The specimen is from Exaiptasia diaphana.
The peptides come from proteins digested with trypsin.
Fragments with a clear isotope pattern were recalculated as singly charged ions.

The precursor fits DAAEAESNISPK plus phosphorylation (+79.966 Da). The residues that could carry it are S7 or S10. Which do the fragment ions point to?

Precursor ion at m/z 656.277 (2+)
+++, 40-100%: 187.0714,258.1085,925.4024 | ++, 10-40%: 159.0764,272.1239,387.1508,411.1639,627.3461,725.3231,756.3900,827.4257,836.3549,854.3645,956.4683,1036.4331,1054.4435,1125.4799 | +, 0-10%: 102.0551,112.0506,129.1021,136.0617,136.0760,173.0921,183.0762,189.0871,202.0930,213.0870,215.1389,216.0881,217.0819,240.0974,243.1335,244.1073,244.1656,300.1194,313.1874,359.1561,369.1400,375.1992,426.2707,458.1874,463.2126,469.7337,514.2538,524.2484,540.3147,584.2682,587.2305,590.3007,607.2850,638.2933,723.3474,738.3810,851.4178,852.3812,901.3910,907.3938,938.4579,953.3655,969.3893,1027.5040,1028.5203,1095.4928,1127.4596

A fit to y3 at 411.1639, y4 at 524.2484 and y5 at 638.2933 is obtained with S10 and not with S7. The site is S10: DAAEAESNIS(ph)PK.

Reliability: 0.99
Peak identities:
y2 +PK	244.1656
y3 +S(ph)	411.1639
y4 +I	524.2484
y5 +N	638.2933
y6 +S	725.3231
y7 +E	854.3645
y8 +A	925.4024
y9 +E	1054.4435
y10 +A	1125.4799
b2 +DA	187.0714
b3 +A	258.1085
b4 +E	387.1508
b5 +A	458.1874
b6 +E	587.2305
b9 +SNI	901.3910
y1-H2O	129.1021
y3-H3PO4	313.1874
y4-H3PO4	426.2707
y5-H3PO4	540.3147
y6-H3PO4	627.3461
y7-H3PO4	756.3900
y7-H2O	836.3549
y8-H3PO4	827.4257
y8-H2O	907.3938
y9-H3PO4	956.4683
y9-H2O	1036.4331
y10-H3PO4	1027.5040
y10-H3PO4++	514.2538
b3-H2O	240.0974
b4-H2O	369.1400
a2	159.0764
a4	359.1561
precursor-H3PO4++	607.2850
int. ES-CO	189.0871
int. ES	217.0819
int. AAE	272.1239
Imm-E	102.0551